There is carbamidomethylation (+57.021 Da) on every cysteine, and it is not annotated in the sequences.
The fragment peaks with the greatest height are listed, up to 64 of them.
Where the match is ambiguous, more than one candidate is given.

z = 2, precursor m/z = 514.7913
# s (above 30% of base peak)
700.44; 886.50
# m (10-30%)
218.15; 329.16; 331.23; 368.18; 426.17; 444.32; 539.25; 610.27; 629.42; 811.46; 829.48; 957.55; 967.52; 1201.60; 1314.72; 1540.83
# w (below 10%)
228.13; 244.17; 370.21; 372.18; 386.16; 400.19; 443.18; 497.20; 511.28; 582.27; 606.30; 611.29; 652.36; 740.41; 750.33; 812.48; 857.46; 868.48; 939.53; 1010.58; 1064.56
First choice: AAGEANAILAK
Est. probability: 0.99
Modified residues: none
Theoretical neutral mass: 1027.5662 Da
Share of listed intensity explained: 49%
Bonds covered: 8 of 10
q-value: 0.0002
Measured neutral mass: 1027.568 Da
Stretches of unproven order: N6-A7, A10-K11
Peaks accounted for: {"218.15": "y2", "331.23": "y3", "400.19": "b5", "444.32": "y4", "497.20": "b6-NH3", "700.44": "y7", "811.46": "y8-H2O", "829.48": "y8", "868.48": "y9-H2O", "886.50": "y9", "939.53": "y10-H2O", "957.55": "y10"}

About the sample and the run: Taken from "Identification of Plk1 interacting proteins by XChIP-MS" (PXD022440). Source organism: Xenopus laevis. The study asks which chromatin-bound and nuclear proteins interact with Polo-like kinase 1 during unperturbed DNA replication in Xenopus egg extracts. Sperm nuclei replicated in extract for 15 or 60 minutes were cross-linked, their chromatin was sheared, and it was immunoprecipitated with anti-Plk1 or pre-immune control serum before shotgun proteomics. Sample details: material: chromatin immunoprecipitate from sperm nuclei replicated in egg extract; extract: formaldehyde cross-linked chromatin immunoprecipitation, in-gel tryptic digest. Peptides were generated by digestion with trypsin. Instrument used: TripleTOF 4600.